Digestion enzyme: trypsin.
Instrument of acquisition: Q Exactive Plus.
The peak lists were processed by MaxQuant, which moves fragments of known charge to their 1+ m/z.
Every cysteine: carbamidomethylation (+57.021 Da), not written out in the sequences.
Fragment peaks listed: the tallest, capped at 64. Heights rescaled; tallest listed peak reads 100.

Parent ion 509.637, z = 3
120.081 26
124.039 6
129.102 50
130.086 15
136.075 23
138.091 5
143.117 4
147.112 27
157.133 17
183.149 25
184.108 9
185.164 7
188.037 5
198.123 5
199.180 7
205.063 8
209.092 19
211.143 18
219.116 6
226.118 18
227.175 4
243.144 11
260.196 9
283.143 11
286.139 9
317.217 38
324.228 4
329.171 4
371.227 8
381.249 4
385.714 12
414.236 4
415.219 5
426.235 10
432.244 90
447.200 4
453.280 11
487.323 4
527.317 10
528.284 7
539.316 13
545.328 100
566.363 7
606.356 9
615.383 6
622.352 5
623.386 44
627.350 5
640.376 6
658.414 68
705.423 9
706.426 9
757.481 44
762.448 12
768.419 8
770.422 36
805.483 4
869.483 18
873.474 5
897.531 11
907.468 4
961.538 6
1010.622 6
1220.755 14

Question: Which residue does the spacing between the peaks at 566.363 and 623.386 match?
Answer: Spacing 57.023 -> glycine (G), residue mass 57.021.

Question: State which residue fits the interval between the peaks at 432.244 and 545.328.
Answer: Gap 113.084: leucine or isoleucine (L/I), residue mass 113.084.

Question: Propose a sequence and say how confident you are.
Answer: NKPILGM(ox)VIIN(deam)GLK [very strong]

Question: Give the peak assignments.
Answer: y1 (147.112); y2 (260.196); y3 (317.217); y4 (432.244); y5 (545.328); y6 (658.414); y7 (757.481); y9 (961.538); b2 (243.144); b4 (453.280); b5 (566.363); b6 (623.386); b7 (770.422); b7 2+ (385.714); b8 (869.483); y1-H2O (129.102); y1-NH3 (130.086); y4-H2O (414.236); y4-NH3 (415.219); y10-CH4SO (1010.622); y12-CH4SO (1220.755); b2-NH3 (226.118); b6-NH3 (606.356); b7-CH4SO (706.426); internal PI-CO (183.149); internal IL-CO (199.180); internal GM(ox) (205.063); internal PI (211.143); internal IL (227.175); internal IN(deam)G (286.139); internal PIL (324.228); internal PILG (381.249); internal PILGM(ox) (528.284); internal PILGM(ox)V (627.350)

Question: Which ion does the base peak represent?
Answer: The peak at m/z 545.328 belongs to y5, i.e. the last 5 residues (INGLK), charge 1+.

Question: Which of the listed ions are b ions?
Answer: b2, b4, b5, b6, b7 and b8.